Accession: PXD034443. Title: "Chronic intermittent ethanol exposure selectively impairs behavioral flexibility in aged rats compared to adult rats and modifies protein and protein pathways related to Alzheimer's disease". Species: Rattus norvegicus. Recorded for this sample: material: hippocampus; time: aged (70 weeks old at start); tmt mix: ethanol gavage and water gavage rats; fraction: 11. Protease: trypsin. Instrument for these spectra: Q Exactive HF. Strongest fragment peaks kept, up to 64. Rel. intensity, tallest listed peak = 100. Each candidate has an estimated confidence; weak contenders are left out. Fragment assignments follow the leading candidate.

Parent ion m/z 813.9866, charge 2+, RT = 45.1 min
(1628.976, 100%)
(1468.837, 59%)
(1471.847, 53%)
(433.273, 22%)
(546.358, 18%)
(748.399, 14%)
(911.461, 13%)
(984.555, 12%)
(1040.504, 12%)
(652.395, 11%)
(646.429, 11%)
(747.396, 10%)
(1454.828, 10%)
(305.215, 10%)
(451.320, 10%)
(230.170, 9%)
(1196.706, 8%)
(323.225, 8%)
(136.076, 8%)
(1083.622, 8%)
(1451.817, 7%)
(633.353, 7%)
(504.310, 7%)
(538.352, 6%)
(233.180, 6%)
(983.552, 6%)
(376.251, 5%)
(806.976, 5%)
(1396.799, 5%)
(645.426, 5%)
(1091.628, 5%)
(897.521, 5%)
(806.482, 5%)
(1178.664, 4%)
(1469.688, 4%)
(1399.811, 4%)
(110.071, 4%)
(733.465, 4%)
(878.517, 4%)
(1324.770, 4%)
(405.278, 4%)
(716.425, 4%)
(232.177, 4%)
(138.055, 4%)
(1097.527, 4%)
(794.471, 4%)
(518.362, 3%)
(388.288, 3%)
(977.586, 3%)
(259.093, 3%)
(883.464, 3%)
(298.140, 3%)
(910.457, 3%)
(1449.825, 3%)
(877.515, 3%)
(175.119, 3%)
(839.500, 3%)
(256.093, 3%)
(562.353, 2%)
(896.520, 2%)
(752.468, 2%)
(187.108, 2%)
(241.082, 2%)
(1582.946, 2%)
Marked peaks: 451.320 is y1 +K[TMTpro] | 538.352 is y2 +S | 652.395 is y3 +N | 433.273 is b1 +[TMTpro]-Q | 546.358 is b2 +L | 645.426 is b3 +V | 877.515 is y6-H2O | 405.278 is a1 | 518.362 is a2 | 305.215 is tag ion
Sequences that fit:
- [TMTpro]-QLVSGSVNSK[TMTpro] - strong
Precursor error: -0.7 ppm | Explained intensity: 16% | Cleavages seen: 6 of 9 | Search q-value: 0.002 | From protein: CDC42 effector protein (Rho GTPase binding) 4 (Predicted), isoform CRA_a (Cdc42ep4, A0A8I5Y758) | Taxon: Rattus norvegicus | Stretches of unproven order: S4-V7